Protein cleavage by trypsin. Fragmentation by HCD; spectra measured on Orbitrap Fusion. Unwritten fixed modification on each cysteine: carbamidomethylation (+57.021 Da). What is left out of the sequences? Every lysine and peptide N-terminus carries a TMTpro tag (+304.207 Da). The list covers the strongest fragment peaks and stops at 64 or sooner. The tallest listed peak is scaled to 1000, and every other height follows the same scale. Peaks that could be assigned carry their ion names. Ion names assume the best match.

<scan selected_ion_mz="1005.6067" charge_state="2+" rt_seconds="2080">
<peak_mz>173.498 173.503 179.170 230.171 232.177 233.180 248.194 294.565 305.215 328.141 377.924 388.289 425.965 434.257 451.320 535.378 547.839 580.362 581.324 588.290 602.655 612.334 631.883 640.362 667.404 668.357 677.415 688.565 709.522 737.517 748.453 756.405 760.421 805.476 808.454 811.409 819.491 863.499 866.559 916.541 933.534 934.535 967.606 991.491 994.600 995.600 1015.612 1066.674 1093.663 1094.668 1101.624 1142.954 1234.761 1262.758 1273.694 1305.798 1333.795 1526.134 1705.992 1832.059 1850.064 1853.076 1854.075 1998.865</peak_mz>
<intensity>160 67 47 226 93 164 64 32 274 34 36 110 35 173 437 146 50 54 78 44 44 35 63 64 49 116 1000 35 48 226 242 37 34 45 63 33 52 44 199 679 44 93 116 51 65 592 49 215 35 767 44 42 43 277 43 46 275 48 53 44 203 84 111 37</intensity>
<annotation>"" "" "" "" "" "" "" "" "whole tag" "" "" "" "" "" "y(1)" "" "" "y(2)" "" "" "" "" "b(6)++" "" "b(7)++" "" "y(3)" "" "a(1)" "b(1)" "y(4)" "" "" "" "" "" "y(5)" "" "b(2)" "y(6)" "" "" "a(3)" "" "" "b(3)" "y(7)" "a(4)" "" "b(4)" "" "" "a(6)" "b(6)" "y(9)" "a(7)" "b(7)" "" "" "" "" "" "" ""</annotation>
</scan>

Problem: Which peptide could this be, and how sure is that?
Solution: KEEVPAAPEK
Confidence: almost certain, 99%

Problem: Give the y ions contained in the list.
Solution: y1, y2, y3, y4, y5, y6, y7 and y9.

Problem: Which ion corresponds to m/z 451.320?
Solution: That's y(1) at m/z 451.320, in other words the last residue (K), charge 1+.

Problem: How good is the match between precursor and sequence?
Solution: Computed m/z 1005.6062, giving +0.5 ppm error.

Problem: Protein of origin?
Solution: Neurofilament heavy polypeptide (Nefh, P16884), residues 993 to 1002.